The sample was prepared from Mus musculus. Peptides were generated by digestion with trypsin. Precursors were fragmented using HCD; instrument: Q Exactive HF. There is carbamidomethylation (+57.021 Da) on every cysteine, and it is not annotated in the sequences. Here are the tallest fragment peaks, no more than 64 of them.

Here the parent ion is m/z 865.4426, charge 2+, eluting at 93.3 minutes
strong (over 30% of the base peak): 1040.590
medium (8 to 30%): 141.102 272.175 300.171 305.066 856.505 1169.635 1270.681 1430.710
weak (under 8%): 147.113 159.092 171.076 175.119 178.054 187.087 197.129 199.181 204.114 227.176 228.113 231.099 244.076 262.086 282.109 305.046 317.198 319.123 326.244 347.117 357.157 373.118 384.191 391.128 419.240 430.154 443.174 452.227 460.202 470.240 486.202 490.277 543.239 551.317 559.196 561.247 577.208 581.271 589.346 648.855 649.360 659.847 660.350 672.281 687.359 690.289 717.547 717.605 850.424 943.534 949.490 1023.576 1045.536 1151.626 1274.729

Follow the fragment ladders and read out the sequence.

The precursor at m/z 865.4426 with charge 2+ has a neutral mass of 1728.871 Da.

For the y series, read from the C-terminus and start from water plus a proton (19.018):
y1 175.119: +156.101 = R
y2 272.175: +97.056 = P
y3 419.240: +147.065 = F
y4 490.277: +71.037 = A
y5 589.346: +99.069 = V
y(n) 856.505: +267.159 = a gap (residues unknown)
y(n) 943.534: +87.029 = S
y(n) 1040.590: +97.056 = P
y(n) 1169.635: +129.045 = E
y(n) 1270.681: +101.046 = T
y(n) 1430.710: +160.029 = C(+57.02)
Mass difference, last y ion to MH+: 299.17 = a gap that could be L/I + W

Starting from a proton (1.007), the b series reads from the N-terminus:
b2 300.171: +299.164 = a gap that could be L/I + W
b3 460.202: +160.031 = C(+57.02)
b4 561.247: +101.045 = T
b5 690.289: +129.042 = E

These steps get as far as {299.164}CTEPS{267.159}VAFPR, leaving the gaps open.

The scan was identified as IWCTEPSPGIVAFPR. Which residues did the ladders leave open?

Gap 299.164 -> IW (299.163)
Gap 267.159 -> PGI (267.158)
Whole peptide: calculated 1728.866 Da, measured 1728.871.

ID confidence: 99%
Labelled peaks: 1040.590: y10, 300.171: b2, 272.175: y2, 1270.681: y12, 856.505: y8, 1430.710: y13, 1169.635: y11, 391.128: CTE internal, 373.118: CTE-H2O internal, 460.202: b3, 244.076: CT-H2O internal, 159.092: imm W, 490.277: y4, 589.346: y5, 347.117: WC internal, 262.086: CT internal, 943.534: y9, 419.240: y3, 175.119: y1, 543.239: b4-H2O, 1151.626: y11-H2O, 577.208: WCTE internal, 690.289: b5, 319.123: WC-CO internal, 551.317: PSPGIV internal, 231.099: TE internal, 672.281: b5-H2O, 561.247: b4